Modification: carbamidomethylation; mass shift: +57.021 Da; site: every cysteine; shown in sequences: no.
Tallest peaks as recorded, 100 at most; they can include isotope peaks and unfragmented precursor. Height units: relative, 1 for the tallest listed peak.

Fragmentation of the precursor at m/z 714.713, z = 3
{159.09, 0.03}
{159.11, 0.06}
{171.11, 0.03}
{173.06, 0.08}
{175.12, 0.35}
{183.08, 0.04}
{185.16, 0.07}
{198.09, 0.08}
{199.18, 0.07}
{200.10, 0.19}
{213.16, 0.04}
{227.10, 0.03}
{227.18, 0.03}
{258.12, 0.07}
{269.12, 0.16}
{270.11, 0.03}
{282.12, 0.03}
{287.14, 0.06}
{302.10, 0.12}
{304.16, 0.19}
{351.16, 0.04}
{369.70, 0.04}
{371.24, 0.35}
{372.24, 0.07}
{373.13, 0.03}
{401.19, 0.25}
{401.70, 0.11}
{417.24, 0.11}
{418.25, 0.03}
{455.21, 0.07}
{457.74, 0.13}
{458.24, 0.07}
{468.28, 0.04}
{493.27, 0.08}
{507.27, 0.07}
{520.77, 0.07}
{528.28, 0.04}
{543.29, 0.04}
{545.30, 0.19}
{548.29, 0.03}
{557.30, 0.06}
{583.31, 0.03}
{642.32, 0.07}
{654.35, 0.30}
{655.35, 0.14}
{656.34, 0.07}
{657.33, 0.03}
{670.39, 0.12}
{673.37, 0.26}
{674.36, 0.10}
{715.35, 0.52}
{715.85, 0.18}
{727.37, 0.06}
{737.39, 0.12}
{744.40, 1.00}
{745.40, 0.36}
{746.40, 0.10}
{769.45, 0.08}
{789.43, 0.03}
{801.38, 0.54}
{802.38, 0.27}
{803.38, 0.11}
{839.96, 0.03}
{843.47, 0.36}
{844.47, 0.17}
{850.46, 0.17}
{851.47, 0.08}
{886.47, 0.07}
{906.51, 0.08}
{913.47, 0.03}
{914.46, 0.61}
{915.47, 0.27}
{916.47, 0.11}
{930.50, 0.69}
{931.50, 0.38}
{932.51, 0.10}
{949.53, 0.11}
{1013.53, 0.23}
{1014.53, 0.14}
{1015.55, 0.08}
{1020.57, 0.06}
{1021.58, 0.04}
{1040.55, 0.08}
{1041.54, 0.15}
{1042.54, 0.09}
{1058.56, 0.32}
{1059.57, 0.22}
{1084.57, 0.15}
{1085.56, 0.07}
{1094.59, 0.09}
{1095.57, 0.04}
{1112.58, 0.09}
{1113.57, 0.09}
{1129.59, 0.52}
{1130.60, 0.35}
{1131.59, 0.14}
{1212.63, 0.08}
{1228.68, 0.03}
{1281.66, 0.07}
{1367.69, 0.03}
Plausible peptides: {"KPELDAM(ox)LVAQSVAQQLER": 0.99}
Modified residues: oxidation on M7; Formula: C91H156N26O31S; Monoisotopic mass: 2141.1151 Da; Explained intensity: 76%; Backbone bonds with an ion: 15 of 18; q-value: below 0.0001; Source protein: Small ribosomal subunit protein uS3 (rpsC, Q9HWE1); Organism: Pseudomonas aeruginosa
Assignments:
- int. VA, 171.11
- y1, 175.12
- int. LV-CO, 185.16
- int. AQ, 200.10
- int. LV, 213.16
- int. PE, 227.10
- y2-NH3, 287.14
- y2, 304.16
- b7²⁺, 401.19
- b7²⁺ iso1, 401.70
- y3, 417.24
- y3 iso1, 418.25
- int. PELD, 455.21
- b8²⁺, 457.74
- b8²⁺ iso1, 458.24
- b4, 468.28
- b9²⁺, 507.27
- y9-H2O²⁺, 520.77
- y4-NH3, 528.28
- y4, 545.30
- b5, 583.31
- b6, 654.35
- b6 iso1, 655.35
- y5, 673.37
- y6-NH3, 727.37
- b7-CH4SO, 737.39
- y6, 744.40
- y6 iso1, 745.40
- y6 iso2, 746.40
- b7, 801.38
- b7 iso1, 802.38
- y7, 843.47
- y7 iso1, 844.47
- b8-CH4SO, 850.46
- b8-CH4SO iso1, 851.47
- a8, 886.47
- y8-NH3, 913.47
- b8, 914.46
- b8 iso1, 915.47
- b8 iso2, 916.47
- y8, 930.50
- y8 iso1, 931.50
- y8 iso2, 932.51
- b9-CH4SO, 949.53
- b9, 1013.53
- b9 iso1, 1014.53
- b10-CH4SO, 1020.57
- b10-CH4SO iso1, 1021.58
- y9-H2O, 1040.55
- y9, 1058.56
- y9 iso1, 1059.57
- b10, 1084.57
- b10 iso1, 1085.56
- y10-NH3, 1112.58
- y10, 1129.59
- y10 iso1, 1130.60
- y10 iso2, 1131.59
- b11, 1212.63
- b12-H2O, 1281.66
Another precursor seems to contribute: DGEAWLLGSHITPLTTASTHVIADPVR, charge 4, m/z 715.13; its peaks: b2 173.06, b3 302.10, y3 371.24, b4 373.13, y5 557.30, y7 769.45, y8 906.51

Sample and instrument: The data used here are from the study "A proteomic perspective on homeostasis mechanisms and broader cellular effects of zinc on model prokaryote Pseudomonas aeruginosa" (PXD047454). The sample under study is from Pseudomonas aeruginosa PAO1. Sample details: material: cells; medium: M9 minimal medium; time: 16 h (mid-log phase). Cleavage enzyme: trypsin. Run on Q Exactive.